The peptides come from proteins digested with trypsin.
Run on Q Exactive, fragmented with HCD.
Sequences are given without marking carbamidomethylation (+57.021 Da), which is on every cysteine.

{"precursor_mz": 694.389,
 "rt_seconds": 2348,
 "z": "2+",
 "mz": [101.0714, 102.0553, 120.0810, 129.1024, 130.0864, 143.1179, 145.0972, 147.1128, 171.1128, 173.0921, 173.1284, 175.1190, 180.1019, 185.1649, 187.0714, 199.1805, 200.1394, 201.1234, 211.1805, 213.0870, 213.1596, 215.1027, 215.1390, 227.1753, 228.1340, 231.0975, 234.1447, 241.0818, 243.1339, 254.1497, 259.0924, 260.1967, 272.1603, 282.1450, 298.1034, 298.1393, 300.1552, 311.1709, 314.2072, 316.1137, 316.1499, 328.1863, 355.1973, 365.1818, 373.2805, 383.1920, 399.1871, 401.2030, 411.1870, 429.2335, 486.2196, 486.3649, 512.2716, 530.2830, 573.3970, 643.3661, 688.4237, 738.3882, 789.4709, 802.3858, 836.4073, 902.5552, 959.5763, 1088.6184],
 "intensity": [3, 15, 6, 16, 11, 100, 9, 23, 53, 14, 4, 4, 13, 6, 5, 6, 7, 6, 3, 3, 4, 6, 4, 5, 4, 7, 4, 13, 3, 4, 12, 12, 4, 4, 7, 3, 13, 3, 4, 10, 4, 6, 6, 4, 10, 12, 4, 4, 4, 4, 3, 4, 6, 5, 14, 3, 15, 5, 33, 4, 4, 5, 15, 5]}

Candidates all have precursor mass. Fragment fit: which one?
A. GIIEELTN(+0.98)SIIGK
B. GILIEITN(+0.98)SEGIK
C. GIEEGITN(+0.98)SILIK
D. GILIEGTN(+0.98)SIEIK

Candidate C. Ion types: b and y; matched: 2 for A, 3 for B, 13 for C and 3 for D.

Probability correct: 99%
Annotated peaks: 143.1179 a2+, 171.1128 b2+, 789.4709 y7+, 147.1128 y1+, 129.1024 y1-H2O+, 959.5763 y9+, 102.0553 immonium E, 688.4237 y6+, 573.3970 y5+, 300.1552 b3+, 241.0818 int. EE-H2O, 260.1967 y2+, 259.0924 int. EE, 130.0864 y1-NH3+, 373.2805 y3+, 316.1137 int. EEG, 298.1034 int. EEG-H2O, 231.0975 int. EE-CO, 201.1234 int. SI, 199.1805 int. IL-CO, 227.1753 int. IL, 187.0714 int. EG, 902.5552 y8+, 1088.6184 y10+, 314.2072 int. SIL, 272.1603 a3+, 429.2335 int. N(+0.98)SIL, 401.2030 int. EGIT, 316.1499 int. N(+0.98)SI, 411.1870 b4-H2O+, 486.3649 y4+, 215.1390 int. IT, 173.1284 int. SI-CO, 282.1450 b3-H2O+, 486.2196 b5+, 298.1393 int. N(+0.98)SI-H2O, 243.1339 int. IE